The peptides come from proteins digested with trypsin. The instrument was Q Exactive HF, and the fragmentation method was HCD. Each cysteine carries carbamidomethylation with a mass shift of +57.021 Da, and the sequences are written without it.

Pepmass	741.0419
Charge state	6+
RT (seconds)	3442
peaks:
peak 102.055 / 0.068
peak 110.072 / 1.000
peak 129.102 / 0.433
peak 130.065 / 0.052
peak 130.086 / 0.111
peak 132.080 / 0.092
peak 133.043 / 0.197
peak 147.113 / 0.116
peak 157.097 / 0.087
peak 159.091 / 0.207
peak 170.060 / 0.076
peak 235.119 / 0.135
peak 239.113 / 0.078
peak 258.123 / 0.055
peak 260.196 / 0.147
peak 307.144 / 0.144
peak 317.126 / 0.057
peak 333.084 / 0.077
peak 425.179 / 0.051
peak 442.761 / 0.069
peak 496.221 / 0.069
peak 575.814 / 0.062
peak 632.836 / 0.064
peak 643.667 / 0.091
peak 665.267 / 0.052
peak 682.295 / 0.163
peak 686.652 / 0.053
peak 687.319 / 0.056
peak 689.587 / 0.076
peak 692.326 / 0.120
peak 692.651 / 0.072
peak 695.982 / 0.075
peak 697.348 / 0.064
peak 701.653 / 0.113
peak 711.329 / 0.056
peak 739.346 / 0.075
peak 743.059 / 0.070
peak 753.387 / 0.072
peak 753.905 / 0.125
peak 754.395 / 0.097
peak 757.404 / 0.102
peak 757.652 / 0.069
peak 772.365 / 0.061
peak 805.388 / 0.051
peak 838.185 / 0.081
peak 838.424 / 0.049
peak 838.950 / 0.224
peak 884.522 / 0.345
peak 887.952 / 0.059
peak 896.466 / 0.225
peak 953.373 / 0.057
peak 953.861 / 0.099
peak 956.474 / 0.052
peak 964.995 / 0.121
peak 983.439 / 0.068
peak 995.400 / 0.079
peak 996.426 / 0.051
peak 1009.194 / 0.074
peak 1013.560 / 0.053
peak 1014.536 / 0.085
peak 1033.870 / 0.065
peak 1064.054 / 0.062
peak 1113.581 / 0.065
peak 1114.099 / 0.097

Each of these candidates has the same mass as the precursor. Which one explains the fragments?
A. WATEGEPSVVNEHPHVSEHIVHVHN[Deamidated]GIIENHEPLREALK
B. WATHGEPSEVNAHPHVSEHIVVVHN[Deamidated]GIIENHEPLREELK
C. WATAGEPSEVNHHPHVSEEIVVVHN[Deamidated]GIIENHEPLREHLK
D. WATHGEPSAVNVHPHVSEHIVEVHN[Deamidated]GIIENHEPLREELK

B
Matches among the b and y ions: 3 for A, 26 for B, 5 for C and 19 for D.

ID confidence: almost certain, 98%
Annotated peaks:
m/z 102.055: imm(E)
m/z 110.072: imm(H)
m/z 129.102: y1-H2O
m/z 130.086: y1-NH3
m/z 147.113: y1
m/z 159.091: imm(W)
m/z 235.119: int(HP)
m/z 239.113: int(TH)
m/z 258.123: b2
m/z 260.196: y2
m/z 425.179: int(THGE)
m/z 442.761: y7(2+)
m/z 496.221: b4
m/z 575.814: y9(2+)
m/z 632.836: y10(2+)
m/z 643.667: y16(3+)
m/z 682.295: b6
m/z 687.319: int(PHVSEH)
m/z 697.348: y11(2+)
m/z 701.653: b19(3+)
m/z 739.346: b20(3+)
m/z 753.905: y12(2+)
m/z 772.365: b21(3+)
m/z 805.388: b22(3+)
m/z 838.424: b23(3+)
m/z 838.950: y14(2+)
m/z 884.522: y7
m/z 887.952: y15-NH3(2+)
m/z 896.466: y15(2+)
m/z 956.474: y16-NH3(2+)
m/z 964.995: y16(2+)
m/z 983.439: b18(2+)
m/z 1009.194: y26(3+)
m/z 1013.560: y8
m/z 1014.536: y17(2+)
m/z 1064.054: y18(2+)
m/z 1113.581: y19(2+)